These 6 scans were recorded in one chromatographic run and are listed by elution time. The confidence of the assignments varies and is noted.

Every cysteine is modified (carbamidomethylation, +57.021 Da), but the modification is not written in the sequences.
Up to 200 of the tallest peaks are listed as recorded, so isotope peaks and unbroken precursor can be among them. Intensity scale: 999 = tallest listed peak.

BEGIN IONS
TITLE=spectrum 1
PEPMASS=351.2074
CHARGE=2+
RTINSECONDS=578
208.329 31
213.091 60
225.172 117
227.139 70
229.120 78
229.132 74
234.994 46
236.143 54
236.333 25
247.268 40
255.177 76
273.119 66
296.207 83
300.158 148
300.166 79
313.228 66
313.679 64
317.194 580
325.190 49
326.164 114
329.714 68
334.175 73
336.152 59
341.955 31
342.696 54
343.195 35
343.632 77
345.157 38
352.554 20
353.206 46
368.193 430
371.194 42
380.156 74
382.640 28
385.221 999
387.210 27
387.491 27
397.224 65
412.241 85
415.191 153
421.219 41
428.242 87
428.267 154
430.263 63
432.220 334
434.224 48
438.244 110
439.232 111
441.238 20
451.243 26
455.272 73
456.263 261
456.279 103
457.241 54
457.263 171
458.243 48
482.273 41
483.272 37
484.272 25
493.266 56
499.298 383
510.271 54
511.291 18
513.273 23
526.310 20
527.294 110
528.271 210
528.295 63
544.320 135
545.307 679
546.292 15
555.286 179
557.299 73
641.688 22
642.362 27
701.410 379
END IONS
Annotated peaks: no assignments
Best hit: unknown

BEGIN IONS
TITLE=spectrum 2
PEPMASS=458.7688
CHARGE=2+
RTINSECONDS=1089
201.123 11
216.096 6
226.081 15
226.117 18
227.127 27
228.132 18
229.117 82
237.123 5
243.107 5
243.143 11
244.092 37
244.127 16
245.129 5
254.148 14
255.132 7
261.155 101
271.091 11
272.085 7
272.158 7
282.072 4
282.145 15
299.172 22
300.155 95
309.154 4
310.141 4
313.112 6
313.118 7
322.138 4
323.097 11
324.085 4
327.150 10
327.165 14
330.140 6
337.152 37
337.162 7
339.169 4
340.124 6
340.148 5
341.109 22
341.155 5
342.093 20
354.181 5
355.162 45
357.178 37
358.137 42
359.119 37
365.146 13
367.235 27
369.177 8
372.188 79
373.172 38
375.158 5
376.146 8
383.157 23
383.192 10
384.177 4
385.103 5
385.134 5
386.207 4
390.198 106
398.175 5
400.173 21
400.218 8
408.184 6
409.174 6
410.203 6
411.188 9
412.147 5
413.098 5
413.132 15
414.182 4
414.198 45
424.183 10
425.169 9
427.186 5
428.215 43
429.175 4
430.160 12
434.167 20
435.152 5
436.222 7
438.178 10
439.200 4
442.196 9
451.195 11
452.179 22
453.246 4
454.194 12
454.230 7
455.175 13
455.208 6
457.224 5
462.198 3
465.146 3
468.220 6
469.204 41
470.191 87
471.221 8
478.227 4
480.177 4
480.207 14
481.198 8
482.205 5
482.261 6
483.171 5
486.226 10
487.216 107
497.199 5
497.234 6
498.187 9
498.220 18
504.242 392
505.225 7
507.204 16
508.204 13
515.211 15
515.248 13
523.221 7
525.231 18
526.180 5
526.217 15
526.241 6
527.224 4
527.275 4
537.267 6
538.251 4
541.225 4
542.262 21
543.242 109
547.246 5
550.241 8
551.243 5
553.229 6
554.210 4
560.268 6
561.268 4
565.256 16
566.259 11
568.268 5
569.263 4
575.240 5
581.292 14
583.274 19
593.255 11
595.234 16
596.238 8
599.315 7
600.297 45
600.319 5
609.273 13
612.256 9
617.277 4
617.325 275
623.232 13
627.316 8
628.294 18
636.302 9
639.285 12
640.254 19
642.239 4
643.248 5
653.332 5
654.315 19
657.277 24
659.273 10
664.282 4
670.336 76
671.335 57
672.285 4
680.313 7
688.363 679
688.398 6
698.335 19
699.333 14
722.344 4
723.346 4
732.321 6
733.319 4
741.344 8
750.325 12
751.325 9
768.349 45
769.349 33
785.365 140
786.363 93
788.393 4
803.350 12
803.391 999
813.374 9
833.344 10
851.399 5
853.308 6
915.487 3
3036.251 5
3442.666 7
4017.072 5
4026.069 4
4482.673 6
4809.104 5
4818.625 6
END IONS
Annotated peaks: no assignments
Best hit: no reliable match
Some peaks fit a peptide that may have been co-isolated: IDALNENK [z=2] - 229.117 = b(2) | 261.155 = y(2) | 300.155 = b(3) | 390.198 = y(3) | 504.242 = y(4) | 617.325 = y(5) | 688.363 = y(6) | 803.391 = y(7)

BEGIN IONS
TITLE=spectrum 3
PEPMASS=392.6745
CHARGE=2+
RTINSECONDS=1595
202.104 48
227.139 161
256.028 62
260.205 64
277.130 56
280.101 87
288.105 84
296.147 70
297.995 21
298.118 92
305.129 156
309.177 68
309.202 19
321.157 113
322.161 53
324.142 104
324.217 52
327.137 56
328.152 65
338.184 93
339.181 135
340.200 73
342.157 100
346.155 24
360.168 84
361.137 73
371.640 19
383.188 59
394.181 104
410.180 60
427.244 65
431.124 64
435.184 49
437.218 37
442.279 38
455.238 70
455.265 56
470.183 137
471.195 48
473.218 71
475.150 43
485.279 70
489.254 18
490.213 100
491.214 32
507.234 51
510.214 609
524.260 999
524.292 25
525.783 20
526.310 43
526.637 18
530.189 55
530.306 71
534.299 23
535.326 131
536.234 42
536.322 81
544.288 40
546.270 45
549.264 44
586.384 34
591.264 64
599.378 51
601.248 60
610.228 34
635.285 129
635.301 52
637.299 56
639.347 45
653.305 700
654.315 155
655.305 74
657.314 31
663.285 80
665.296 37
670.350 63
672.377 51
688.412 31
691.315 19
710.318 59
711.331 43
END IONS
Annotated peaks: no assignments
Best hit: no reliable match

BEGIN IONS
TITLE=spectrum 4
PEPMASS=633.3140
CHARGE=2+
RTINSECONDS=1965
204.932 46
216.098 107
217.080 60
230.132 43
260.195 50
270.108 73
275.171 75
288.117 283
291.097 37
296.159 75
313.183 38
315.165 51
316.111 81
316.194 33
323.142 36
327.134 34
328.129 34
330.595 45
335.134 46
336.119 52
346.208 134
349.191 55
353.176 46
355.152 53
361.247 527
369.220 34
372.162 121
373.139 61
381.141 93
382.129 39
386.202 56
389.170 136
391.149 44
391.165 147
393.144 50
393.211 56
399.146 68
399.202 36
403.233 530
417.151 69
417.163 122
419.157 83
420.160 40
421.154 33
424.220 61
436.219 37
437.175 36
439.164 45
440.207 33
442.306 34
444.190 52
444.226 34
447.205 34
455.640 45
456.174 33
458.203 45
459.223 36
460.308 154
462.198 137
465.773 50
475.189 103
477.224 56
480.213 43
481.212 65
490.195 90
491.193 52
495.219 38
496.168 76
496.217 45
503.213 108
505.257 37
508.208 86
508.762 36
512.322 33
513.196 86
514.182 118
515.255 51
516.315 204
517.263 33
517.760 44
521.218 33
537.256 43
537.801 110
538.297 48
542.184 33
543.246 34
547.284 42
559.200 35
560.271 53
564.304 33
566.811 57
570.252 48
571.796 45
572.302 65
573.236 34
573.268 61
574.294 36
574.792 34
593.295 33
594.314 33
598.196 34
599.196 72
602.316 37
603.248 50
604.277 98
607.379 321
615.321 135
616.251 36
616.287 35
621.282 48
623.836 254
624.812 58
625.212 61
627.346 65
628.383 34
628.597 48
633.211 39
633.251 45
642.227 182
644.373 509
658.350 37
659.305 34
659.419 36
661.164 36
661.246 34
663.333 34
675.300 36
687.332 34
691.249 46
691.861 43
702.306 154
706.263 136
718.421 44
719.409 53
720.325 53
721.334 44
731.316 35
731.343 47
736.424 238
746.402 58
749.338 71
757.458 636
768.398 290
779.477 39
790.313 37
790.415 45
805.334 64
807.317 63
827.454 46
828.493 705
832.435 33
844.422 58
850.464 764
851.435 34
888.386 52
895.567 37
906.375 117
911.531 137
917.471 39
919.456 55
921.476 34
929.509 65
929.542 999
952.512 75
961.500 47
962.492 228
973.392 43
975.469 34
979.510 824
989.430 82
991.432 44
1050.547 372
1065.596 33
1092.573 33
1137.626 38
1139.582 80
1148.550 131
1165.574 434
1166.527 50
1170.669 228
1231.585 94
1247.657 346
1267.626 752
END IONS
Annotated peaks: no assignments
Best hit: no reliable match
Some peaks fit a peptide that may have been co-isolated: DGYTALQLGAGAK [z=2] - 275.171 = y(3) | 336.119 = b(3) | 346.208 = y(4) | 403.233 = y(5) | 508.208 = b(5) | 516.315 = y(6) | 644.373 = y(7) | 757.458 = y(8) | 828.493 = y(9) | 919.456 = b(9) | 929.542 = y(10)

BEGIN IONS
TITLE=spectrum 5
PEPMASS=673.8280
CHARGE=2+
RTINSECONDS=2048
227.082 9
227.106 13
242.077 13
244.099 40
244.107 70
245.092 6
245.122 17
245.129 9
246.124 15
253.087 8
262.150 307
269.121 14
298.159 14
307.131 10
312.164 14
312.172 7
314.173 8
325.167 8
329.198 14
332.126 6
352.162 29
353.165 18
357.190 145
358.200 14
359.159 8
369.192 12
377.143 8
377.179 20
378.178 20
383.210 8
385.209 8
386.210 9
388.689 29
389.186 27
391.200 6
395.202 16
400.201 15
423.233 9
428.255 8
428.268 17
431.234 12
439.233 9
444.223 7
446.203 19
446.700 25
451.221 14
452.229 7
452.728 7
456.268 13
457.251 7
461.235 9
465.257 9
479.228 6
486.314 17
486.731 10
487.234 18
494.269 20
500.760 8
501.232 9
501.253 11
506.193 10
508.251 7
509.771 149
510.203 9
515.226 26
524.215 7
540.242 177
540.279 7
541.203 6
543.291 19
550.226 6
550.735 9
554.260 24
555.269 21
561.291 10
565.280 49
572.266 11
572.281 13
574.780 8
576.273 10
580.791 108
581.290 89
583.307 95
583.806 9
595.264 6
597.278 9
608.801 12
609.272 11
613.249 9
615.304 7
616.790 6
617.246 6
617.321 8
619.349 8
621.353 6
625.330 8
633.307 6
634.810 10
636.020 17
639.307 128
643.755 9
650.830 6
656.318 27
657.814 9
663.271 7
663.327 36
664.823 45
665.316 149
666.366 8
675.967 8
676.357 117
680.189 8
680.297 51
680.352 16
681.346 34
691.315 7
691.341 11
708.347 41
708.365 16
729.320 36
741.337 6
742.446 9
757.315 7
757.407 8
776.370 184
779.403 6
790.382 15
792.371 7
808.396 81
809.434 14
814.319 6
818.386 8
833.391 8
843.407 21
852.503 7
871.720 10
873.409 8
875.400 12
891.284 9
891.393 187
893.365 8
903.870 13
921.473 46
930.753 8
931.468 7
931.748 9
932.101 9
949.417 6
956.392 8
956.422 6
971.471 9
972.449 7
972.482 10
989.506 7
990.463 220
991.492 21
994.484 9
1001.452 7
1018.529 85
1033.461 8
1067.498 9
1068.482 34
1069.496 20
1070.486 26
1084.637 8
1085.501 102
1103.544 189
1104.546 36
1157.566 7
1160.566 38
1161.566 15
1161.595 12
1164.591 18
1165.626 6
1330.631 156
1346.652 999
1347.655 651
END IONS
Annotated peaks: no assignments
Best hit: unknown

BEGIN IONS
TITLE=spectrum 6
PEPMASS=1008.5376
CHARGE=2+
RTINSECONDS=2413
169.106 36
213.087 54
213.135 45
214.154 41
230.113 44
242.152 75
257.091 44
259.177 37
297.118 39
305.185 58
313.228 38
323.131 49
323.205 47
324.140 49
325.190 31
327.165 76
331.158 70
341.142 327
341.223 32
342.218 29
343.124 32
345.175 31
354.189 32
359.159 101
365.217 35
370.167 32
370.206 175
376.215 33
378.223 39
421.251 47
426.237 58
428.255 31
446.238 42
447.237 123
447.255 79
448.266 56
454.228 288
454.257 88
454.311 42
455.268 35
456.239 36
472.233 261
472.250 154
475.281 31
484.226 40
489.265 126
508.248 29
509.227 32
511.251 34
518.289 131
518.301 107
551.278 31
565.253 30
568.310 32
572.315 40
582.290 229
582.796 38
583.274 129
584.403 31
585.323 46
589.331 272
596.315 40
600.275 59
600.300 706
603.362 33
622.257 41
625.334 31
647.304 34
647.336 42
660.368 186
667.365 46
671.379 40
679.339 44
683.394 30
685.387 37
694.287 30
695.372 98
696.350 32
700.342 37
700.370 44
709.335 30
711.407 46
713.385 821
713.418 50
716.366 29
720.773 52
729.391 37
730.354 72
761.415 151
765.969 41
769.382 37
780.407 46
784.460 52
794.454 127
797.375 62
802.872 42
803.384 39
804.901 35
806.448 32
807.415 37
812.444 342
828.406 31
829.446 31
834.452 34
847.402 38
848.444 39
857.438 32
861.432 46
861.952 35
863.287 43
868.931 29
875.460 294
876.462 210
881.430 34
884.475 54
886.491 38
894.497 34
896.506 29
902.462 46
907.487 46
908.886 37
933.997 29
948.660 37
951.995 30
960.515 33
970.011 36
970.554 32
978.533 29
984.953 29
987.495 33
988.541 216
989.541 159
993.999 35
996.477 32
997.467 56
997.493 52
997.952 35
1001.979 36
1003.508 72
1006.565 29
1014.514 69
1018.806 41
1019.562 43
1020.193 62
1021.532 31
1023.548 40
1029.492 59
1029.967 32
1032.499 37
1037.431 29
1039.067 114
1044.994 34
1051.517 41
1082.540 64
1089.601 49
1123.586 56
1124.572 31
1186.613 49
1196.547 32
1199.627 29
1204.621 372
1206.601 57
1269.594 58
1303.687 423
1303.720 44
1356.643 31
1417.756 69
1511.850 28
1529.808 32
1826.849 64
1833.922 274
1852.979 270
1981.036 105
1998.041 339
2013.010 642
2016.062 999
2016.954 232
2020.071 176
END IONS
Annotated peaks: no assignments
Best hit: none found
Some peaks fit a peptide that may have been co-isolated: QTQLQIVDTLNTAAAAAGTK [z=2] - 230.113 = b(2) | 447.255 = y(5) | 589.331 = y(7) | 660.368 = y(8) | 761.415 = y(9) | 875.460 = y(10) | 988.541 = y(11) | 1204.621 = y(13) | 1303.687 = y(14)

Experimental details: Taxonomy: Caulobacter vibrioides NA1000. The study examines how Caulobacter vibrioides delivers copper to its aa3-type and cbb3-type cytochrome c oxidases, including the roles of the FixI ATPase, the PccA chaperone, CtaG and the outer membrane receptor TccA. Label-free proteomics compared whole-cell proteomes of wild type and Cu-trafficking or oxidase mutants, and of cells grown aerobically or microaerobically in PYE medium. The sample: strain: NA1000; material: whole cells. The sample was digested using trypsin. Acquisition was done on timsTOF Pro.